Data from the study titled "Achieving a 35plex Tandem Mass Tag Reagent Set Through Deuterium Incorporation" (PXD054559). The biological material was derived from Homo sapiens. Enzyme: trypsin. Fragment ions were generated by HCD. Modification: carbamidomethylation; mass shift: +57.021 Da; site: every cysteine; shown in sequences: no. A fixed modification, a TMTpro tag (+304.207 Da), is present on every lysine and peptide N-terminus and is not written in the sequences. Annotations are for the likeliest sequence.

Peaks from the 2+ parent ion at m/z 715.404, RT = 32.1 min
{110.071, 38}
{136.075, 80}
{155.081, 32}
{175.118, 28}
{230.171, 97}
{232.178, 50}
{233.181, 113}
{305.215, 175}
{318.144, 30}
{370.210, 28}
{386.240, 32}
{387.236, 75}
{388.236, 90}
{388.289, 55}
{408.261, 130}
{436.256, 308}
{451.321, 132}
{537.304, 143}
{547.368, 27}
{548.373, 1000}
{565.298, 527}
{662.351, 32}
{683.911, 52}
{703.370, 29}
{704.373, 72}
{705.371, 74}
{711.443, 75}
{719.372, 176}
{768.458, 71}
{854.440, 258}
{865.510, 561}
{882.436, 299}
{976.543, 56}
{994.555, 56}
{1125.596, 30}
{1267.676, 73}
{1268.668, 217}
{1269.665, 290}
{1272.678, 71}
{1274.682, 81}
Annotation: 136.075 is imm. Y; 155.081 is int. PG; 305.215 is cleaved tag; 318.144 is int. PGY; 408.261 is a1; 436.256 is b1; 451.321 is y1; 537.304 is a2; 548.373 is y2; 565.298 is b2; 662.351 is b3; 711.443 is y3; 719.372 is b4; 768.458 is y4; 854.440 is a5; 865.510 is y5; 882.436 is b5; 976.543 is y6-H2O; 994.555 is y6
Possible peptides: {"MEPGYPK": "almost certain, 99%"}
PTMs: only the fixed ones
Monoisotopic mass: 1428.7932 Da
Cleavages seen: 6 of 6
Precursor neutral mass: 1428.793 Da
Residues whose order the peaks leave open: none